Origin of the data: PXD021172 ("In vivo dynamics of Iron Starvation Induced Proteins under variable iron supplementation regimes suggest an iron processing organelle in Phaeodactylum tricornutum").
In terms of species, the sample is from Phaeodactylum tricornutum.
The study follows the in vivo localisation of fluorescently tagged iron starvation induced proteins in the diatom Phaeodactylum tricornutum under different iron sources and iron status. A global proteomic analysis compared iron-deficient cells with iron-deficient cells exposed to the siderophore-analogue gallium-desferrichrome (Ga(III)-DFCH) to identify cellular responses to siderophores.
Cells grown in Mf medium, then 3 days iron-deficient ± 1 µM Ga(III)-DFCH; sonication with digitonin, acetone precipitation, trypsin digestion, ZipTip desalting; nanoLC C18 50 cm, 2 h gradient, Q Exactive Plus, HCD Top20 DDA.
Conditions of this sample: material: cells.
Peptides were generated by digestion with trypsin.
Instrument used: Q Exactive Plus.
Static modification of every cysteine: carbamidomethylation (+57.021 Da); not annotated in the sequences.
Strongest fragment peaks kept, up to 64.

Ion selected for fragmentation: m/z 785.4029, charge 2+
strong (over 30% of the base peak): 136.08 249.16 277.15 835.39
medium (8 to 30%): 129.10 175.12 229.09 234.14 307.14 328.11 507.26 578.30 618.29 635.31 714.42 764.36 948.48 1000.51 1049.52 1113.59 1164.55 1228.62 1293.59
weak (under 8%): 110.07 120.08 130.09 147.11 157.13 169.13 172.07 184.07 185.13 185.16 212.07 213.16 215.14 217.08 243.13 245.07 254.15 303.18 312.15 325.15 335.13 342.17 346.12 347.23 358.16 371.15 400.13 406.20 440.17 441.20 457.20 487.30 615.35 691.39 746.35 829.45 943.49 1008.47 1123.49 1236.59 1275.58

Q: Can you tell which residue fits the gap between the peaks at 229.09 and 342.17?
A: Observed difference: 113.08. Matching residue: leucine or isoleucine (L/I). Residue mass: 113.08.

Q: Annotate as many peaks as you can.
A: 175.12 -> y1, 303.18 -> y2, 487.30 -> y4, 615.35 -> y5, 714.42 -> y6, 829.45 -> y7, 943.49 -> y8, 1000.51 -> y9, 1113.59 -> y10, 1228.62 -> y11, 229.09 -> b2, 342.17 -> b3, 457.20 -> b4, 212.07 -> b2-NH3, 325.15 -> b3-NH3, 440.17 -> b4-NH3

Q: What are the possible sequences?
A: NNIDLGNDVQALQR
Confidence: almost certain
Probably co-isolated: YLEDTLAEQCLSK (2+), giving 147.11 -> y1, 234.14 -> y2, 277.15 -> b2, 347.23 -> y3, 406.20 -> b3, 507.26 -> y4, 635.31 -> y5, 764.36 -> y6, 835.39 -> y7, 948.48 -> y8, 1049.52 -> y9, 1164.55 -> y10, 1293.59 -> y11